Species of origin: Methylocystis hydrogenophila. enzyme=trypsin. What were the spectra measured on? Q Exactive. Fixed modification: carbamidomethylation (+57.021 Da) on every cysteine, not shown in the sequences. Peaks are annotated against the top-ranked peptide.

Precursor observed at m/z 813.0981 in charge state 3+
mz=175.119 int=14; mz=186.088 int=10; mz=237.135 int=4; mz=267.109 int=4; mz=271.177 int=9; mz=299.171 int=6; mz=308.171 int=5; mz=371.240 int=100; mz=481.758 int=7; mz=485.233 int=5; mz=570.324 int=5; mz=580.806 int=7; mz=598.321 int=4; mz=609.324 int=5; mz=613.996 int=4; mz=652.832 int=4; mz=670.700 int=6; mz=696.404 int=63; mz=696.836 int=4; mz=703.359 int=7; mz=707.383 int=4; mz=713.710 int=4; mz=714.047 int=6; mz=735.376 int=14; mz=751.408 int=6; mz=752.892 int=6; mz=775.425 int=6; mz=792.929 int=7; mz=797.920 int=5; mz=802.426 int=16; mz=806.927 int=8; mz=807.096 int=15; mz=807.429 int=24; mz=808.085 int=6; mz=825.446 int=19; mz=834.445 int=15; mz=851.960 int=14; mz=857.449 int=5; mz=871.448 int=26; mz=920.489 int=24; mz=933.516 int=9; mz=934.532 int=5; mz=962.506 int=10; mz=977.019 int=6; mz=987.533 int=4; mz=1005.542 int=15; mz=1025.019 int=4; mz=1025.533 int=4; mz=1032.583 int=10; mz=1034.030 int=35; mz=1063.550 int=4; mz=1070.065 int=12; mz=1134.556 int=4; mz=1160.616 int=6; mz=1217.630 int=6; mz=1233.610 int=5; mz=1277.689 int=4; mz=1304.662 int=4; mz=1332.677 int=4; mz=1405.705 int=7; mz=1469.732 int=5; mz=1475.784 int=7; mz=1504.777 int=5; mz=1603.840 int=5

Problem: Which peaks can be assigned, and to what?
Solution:
mz,ion
175.119,y1
371.240,y3
696.404,y6
825.446,y7
962.506,y8
481.758,y8(2+)
1063.550,y9
1160.616,y10
580.806,y10(2+)
1217.630,y11
1304.662,y12
652.832,y12(2+)
1405.705,y13
703.359,y13(2+)
1504.777,y14
752.892,y14(2+)
1603.840,y15
802.426,y15(2+)
851.960,y16(2+)
920.489,y17(2+)
1005.542,y19(2+)
1070.065,y20(2+)
751.408,y21(3+)
186.088,b3
299.171,b4
485.233,b6
598.321,b7
735.376,b8
834.445,b9
933.516,b10
1032.583,b11
1277.689,b14
1475.784,b16
806.927,b17(2+)
871.448,b18(2+)
1034.030,b21(2+)
797.920,b17-18(2+)
1025.019,b21-18(2+)
271.177,a4
570.324,a7
707.383,a8
807.096,prec-18(3+)
807.429,prec-17(3+)
237.135,internal HV
267.109,internal HE
308.171,internal GLH

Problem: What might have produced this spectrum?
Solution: GGALEGLHVVVTSGPTHEPIDPVR
Conf.: confident, 99%
Alternatives: -